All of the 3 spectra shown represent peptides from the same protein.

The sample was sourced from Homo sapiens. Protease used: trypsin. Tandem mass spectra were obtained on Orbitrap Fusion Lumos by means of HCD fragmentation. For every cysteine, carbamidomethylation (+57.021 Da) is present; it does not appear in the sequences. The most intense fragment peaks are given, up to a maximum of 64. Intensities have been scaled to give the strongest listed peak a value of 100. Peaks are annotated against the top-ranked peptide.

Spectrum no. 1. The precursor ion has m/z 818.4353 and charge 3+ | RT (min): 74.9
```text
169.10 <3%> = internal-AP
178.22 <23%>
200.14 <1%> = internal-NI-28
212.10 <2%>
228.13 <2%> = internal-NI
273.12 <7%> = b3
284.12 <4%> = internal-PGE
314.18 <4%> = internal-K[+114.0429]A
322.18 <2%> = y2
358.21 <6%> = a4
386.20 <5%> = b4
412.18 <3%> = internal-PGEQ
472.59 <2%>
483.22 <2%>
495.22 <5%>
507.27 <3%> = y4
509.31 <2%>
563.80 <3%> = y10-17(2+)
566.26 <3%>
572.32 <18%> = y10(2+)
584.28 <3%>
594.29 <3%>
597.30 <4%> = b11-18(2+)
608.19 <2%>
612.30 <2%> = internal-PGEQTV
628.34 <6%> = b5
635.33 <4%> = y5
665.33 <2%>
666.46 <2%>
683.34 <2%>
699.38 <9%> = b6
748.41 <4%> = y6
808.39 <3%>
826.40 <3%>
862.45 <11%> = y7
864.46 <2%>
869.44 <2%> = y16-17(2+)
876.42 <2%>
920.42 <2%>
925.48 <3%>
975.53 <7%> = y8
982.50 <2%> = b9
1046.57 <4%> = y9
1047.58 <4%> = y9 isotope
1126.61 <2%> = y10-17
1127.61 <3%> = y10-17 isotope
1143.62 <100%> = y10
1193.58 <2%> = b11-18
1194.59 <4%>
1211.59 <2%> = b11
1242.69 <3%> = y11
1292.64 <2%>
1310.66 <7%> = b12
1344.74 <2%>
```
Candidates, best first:
  ASNIK[+114.0429]APGEQTVPALNLQNAFR [0.99]

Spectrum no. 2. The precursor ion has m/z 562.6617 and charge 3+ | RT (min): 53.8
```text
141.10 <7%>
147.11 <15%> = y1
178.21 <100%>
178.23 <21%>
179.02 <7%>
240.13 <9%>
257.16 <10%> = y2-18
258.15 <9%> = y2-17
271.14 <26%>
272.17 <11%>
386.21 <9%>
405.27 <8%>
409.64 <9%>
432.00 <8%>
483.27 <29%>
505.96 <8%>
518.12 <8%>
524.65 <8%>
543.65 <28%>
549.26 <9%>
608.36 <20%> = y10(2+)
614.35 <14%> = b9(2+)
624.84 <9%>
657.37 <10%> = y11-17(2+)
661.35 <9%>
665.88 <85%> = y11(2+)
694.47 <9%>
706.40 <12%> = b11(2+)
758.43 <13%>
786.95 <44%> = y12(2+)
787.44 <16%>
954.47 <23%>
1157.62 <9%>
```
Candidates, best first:
  LK[+114.0429]DLYIRPNIAQK [0.99]

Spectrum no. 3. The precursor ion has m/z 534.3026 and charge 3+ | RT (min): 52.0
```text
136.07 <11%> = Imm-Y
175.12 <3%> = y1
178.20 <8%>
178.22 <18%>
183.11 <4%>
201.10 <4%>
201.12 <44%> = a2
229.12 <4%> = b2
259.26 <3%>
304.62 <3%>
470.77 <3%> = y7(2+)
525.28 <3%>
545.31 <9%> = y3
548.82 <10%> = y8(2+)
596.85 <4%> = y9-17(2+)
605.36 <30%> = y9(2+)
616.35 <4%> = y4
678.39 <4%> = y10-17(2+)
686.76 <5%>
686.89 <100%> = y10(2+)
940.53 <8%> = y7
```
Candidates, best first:
  DLYIRPNIAQK[+114.0429]R [0.99]

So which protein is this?
FACT complex subunit SPT16 (SUPT16H, Q9Y5B9).

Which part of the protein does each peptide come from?
ASNIKAPGEQTVPALNLQNAFR (602-623), LKDLYIRPNIAQK (662-674), DLYIRPNIAQKR (664-675).

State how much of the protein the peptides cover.
The peptides include 36 of the 1047 residues of the protein (3%).